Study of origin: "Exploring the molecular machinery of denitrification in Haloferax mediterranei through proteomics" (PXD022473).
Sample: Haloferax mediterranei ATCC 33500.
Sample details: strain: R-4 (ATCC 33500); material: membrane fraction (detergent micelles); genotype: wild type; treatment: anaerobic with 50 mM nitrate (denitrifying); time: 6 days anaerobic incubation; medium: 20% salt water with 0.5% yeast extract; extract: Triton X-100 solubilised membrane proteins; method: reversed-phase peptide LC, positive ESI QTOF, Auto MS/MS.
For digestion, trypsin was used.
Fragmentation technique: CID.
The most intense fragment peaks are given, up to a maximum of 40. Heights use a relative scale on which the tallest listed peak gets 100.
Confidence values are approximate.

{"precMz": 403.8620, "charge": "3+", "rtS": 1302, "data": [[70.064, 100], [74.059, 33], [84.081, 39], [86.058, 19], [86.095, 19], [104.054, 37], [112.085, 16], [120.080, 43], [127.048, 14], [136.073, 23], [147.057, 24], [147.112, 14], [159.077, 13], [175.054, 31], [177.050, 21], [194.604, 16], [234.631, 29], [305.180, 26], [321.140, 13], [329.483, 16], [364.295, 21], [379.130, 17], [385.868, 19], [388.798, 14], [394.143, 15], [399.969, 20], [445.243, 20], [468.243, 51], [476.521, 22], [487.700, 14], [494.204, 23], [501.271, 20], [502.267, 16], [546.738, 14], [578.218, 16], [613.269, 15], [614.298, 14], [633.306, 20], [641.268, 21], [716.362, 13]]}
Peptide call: PSHGDFTYSAK
Confidence in the match: about even
Neutral mass: 1208.564 Da
Assigned peaks:
70.064,Imm-P
74.059,y1++
84.081,Imm-K-NH3
120.080,Imm-F
136.073,Imm-Y
147.112,y1
159.077,internal-SA
234.631,y4++
305.180,y3
321.140,b6++
468.243,y4
487.700,b9-H2O++
494.204,b5
613.269,a6
641.268,b6
716.362,y6